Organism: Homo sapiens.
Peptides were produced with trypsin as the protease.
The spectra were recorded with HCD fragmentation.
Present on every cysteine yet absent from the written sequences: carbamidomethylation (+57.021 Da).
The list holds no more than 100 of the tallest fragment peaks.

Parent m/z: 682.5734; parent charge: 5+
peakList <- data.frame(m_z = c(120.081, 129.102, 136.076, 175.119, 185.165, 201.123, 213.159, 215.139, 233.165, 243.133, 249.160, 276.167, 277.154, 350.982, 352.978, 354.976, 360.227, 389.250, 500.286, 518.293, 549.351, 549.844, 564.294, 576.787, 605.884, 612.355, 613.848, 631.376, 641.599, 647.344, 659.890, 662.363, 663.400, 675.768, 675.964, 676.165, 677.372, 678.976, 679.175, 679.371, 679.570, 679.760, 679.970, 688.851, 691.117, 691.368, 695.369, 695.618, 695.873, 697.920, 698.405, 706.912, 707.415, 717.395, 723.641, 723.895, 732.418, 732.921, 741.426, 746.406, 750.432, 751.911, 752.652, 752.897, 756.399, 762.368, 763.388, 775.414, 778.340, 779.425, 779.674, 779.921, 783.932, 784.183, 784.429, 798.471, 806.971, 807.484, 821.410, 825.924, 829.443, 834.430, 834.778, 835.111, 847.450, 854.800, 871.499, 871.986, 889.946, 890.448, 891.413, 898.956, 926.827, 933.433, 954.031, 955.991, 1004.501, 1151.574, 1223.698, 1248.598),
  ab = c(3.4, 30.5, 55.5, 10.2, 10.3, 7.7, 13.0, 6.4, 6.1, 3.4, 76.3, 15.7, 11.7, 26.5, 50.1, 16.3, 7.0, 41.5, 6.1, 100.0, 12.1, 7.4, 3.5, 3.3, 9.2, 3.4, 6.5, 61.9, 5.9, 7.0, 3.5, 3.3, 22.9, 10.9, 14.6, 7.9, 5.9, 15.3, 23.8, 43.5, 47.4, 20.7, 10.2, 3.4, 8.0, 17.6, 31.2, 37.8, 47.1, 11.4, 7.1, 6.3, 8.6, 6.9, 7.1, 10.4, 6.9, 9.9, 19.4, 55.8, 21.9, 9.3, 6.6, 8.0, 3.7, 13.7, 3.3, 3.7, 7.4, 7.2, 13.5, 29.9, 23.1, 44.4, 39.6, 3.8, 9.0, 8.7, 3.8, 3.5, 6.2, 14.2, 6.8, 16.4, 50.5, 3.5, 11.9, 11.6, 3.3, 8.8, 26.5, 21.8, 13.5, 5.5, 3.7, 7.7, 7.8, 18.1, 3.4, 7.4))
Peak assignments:
175.119  y(1)+
276.167  y(2)+
389.250  y(3)+
518.293  y(4)+
631.376  y(5)+
746.406  y(6)+
847.450  y(7)+
1248.598  y(11)+
688.851  y(12)++
752.897  y(13)++
834.430  y(14)++
898.956  y(15)++
277.154  b(2)+
549.351  b(9)++
605.884  b(10)++
663.400  b(11)++
706.912  b(12)++
750.432  b(13)++
806.971  b(14)++
871.499  b(15)++
854.800  b(22)+++
926.827  b(24)+++
500.286  y(4)-H2O+
829.443  y(7)-H2O+
825.924  y(14)-NH3++
889.946  y(15)-H2O++
890.448  y(15)-NH3++
697.920  b(12)-H2O++
698.405  b(12)-NH3++
741.426  b(13)-H2O++
798.471  b(14)-NH3++
249.160  a(2)+
678.976  parent-H2O^5
679.175  parent-NH3^5
185.165  int IV-CO
201.123  int SL
213.159  int IV
215.139  int IT
243.133  int LE
136.076  imm Y
679.371  parent-NH3^5 iso1
679.570  parent-NH3^5 iso2
707.415  b(12)++ iso1
Peptide call: YIKNPRIVLLDSSLEYKKGESQTDIEITR, probability 99%
Chemical formula: C151H250N40O49
Precursor error: +0.2 ppm
Intensity explained: 54%
Protein's organism: Homo sapiens
Neutral mass: 3407.831 Da